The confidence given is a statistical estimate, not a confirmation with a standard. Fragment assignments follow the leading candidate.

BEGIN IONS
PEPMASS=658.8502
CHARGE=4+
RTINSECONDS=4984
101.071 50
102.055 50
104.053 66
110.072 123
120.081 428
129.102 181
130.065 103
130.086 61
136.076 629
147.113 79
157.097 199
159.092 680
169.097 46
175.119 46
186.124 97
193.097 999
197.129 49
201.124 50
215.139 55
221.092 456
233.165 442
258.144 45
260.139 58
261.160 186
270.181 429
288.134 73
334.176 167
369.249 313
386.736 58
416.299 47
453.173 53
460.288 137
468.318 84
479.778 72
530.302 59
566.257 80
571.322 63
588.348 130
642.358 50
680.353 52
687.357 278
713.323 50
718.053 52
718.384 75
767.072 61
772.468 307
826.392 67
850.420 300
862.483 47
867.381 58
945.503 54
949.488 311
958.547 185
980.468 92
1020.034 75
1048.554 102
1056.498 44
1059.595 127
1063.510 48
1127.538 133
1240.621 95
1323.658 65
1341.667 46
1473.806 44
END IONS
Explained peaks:
- a2, 193.097
- Imm-W, 159.092
- Imm-Y, 136.076
- b2, 221.092
- IF-28 internal, 233.165
- Imm-F, 120.081
- y6, 772.468
- IF internal, 261.160
- y7, 958.547
- y1-18, 129.102
- b3, 334.176
- y3, 460.288
- y4, 588.348
- y8, 1059.595
- Imm-H, 110.072
- y1, 147.113
- y17^2, 1020.034
- y18^3 M+1, 718.384
- TW internal, 288.134
- y7^2, 479.778
- y4-17, 571.322
- y1-17, 130.086
- y19^3, 767.072
- y8^2, 530.302
- y6^2, 386.736
- TW-28 internal, 260.139
- IT internal, 215.139
- DEAH internal, 453.173
- y17^3, 680.353
- y18^3, 718.053
- y5-17, 642.358
- Imm-E, 102.055
- Imm-Q, 101.071
- IT-18 internal, 197.129
- y14^2, 862.483
- y2-17, 258.144
- y12, 1473.806
Peptide: GYIFIDEAHITEALTWLAQK[Carbamidomethyl]QK
Estimated confidence: likely

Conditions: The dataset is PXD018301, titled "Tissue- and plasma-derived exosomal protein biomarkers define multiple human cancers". Species listed for the study: Homo sapiens and Mus musculus. Conditions of this sample: strain: 4T1 (breast cancer cell line); material: exosomes from cell culture supernatant; extract: sequential ultracentrifugation, tryptic digest. Proteolysis: trypsin. Fragmented using HCD.